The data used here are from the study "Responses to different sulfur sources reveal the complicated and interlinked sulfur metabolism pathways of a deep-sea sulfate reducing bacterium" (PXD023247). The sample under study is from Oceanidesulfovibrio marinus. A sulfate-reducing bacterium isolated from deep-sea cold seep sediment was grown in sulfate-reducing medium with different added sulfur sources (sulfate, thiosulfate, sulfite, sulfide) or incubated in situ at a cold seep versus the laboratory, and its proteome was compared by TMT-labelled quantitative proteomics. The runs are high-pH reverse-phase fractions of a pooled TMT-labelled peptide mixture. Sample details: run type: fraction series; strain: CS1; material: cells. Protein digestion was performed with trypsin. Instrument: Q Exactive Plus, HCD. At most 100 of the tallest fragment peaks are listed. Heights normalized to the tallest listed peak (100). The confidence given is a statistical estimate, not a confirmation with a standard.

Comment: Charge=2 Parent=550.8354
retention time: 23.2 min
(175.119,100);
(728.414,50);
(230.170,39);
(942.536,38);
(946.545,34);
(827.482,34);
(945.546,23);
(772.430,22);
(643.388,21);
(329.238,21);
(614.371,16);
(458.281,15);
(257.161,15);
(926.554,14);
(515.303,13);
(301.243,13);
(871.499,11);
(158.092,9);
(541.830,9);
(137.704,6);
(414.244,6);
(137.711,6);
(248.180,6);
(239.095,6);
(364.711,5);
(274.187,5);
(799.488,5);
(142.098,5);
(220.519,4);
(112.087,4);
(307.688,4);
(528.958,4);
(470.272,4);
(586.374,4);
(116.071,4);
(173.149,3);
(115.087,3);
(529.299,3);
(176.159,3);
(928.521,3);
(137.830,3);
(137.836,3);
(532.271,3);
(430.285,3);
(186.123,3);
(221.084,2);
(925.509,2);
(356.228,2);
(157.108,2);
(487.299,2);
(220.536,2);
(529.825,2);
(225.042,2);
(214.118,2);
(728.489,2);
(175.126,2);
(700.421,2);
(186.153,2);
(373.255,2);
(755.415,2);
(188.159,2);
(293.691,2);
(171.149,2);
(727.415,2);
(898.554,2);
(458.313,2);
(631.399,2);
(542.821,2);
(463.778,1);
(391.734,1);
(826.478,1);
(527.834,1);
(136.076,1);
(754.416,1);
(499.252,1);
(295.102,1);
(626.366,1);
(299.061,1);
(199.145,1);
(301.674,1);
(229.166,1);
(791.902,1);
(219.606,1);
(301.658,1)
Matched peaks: immonium R-NH3 (112.087) | y1-H2O (157.108) | y1-NH3 (158.092) | VV-CO internal (171.149) | y1 (175.119) | VN-CO internal (186.123) | VV internal (199.145) | VN internal (214.118) | cleaved tag (230.170) | y2-NH3 (257.161) | y2 (274.187) | a1 (301.243) | b1 (329.238) | y3-NH3 (356.228) | y3 (373.255) | a2 (430.285) | b2 (458.281) | y4-NH3 (470.272) | y4 (487.299) | b3 (515.303) | parent-H2O²⁺ (541.830) | a4 (586.374) | b4 (614.371) | y6-NH3 (626.366) | y6 (643.388) | a5 (700.421) | b5 (728.414) | y7-H2O (754.416) | y7 (772.430) | a6 (799.488) | b6 (827.482) | a7 (898.554) | b7 (926.554)
Candidate sequences:
1. (tmt)-VEGVNVVR	99%
Modified residues: a TMT 6/10/11-plex tag on the N-terminus
Monoisotopic mass: 1099.6552 Da
Precursor error: +0.9 ppm
Explained intensity: 65%
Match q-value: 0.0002
From protein: Large ribosomal subunit protein uL23 (rplW, A0A6P1ZCS1)
Position in protein: 51-58